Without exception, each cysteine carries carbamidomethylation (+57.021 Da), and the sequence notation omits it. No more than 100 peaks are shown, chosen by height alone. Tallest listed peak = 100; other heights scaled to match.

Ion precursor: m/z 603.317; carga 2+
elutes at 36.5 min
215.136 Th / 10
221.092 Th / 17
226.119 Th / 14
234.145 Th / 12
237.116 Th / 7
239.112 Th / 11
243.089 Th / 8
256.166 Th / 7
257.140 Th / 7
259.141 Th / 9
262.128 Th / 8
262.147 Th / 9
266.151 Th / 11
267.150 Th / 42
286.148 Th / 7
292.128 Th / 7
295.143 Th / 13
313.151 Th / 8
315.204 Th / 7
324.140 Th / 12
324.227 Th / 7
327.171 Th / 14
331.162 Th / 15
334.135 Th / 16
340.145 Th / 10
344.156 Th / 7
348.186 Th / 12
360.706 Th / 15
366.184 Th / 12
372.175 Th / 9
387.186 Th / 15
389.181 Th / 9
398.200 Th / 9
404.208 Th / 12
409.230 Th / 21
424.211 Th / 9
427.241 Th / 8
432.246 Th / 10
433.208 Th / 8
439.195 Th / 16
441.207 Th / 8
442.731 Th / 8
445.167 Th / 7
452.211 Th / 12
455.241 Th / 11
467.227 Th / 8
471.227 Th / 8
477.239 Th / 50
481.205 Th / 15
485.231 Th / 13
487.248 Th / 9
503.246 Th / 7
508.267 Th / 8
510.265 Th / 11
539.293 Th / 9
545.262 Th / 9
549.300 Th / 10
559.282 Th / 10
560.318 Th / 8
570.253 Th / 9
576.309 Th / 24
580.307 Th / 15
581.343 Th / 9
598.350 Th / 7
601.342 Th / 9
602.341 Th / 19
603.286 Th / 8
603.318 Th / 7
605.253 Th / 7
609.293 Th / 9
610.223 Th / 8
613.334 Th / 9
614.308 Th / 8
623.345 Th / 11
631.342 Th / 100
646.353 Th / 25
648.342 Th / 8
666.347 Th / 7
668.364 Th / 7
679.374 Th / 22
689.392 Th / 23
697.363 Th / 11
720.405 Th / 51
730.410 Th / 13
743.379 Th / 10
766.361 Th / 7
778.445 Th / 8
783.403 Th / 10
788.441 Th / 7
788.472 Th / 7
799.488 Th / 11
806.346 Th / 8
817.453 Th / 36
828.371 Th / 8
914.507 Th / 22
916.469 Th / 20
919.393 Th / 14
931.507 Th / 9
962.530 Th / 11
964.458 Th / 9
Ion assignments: 510.265 y4 | 623.345 y5 +L | 720.405 y6 +P | 360.706 y6²⁺ | 817.453 y7 +P | 409.230 y7²⁺ | 914.507 y8 +P | 221.092 b2 +YG | 292.128 b3 +A | 389.181 b4 +P | 783.403 b8 | 259.141 y2-NH3 | 603.318 parent²⁺
Interpretation: YGAPPPLSFTR
Match probability: 99%
Chemical formula: C57H84N14O15
Explained intensity: 17%
Neutral mass: 1204.619 Da

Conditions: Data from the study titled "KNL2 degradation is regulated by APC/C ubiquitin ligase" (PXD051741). The sample derives from Arabidopsis thaliana. Sample details: extract: IgG bead affinity purification, in-gel tryptic digest. Enzyme: trypsin. MS/MS acquired on maXis.